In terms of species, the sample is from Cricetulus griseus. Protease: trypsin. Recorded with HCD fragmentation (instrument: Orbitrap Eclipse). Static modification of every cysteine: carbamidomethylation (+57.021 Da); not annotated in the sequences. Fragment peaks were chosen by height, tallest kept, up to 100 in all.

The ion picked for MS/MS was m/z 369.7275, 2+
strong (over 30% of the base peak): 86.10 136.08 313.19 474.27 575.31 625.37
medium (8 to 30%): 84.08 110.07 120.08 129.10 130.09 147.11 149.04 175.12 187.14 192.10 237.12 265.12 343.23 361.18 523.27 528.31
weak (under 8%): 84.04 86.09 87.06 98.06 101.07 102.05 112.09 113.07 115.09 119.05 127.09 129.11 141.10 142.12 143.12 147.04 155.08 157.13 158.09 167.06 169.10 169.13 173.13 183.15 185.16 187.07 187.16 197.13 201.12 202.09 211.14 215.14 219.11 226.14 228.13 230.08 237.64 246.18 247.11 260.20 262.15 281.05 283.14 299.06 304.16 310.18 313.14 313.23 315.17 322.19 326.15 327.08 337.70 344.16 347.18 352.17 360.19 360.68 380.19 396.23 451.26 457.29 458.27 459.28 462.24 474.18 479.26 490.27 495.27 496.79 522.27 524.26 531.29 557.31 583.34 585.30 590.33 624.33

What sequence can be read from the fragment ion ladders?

At charge 2+, a precursor m/z of 369.7275 gives a neutral mass of 737.440 Da.

Starting from water plus a proton (19.018), the y series reads from the C-terminus:
y1 147.11: +128.09 = K
y2 246.18: +99.07 = V
y3 343.23: +97.05 = P
y4 457.29: +114.06 = N
y5 528.31: +71.02 = A
y6 625.37: +97.06 = P
Going from the last y ion to the whole peptide (MH+): 113.08 = L/I

b ions read from the N-terminal end; the starting point is a proton (1.007):
b2 211.14: +210.13 = tentatively L/I + P, order unknown
b4 396.23: +185.09 = tentatively A + N, or G + Q, order unknown
From: last b ion; to: whole peptide (MH+ - H2O); difference: 324.21 = a gap that this step does not resolve

The peptide matched here is LPANPVK; its mass is calculated as 737.444 Da. Caveat: nothing in these steps tells L from I.

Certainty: 98%
Fragment annotation: 86.10: imm. L/I, 313.19: y6++, 575.31: b6-NH3, 625.37: y6, 129.10: y1-H2O, 147.11: y1, 528.31: y5, 84.08: imm. K-NH3, 343.23: y3, 130.09: y1-NH3, 283.14: PAN internal, 183.15: a2, 457.29: y4, 479.26: PANPV internal, 211.14: b2, 380.19: PANP internal, 396.23: b4, 87.06: imm. N, 246.18: y2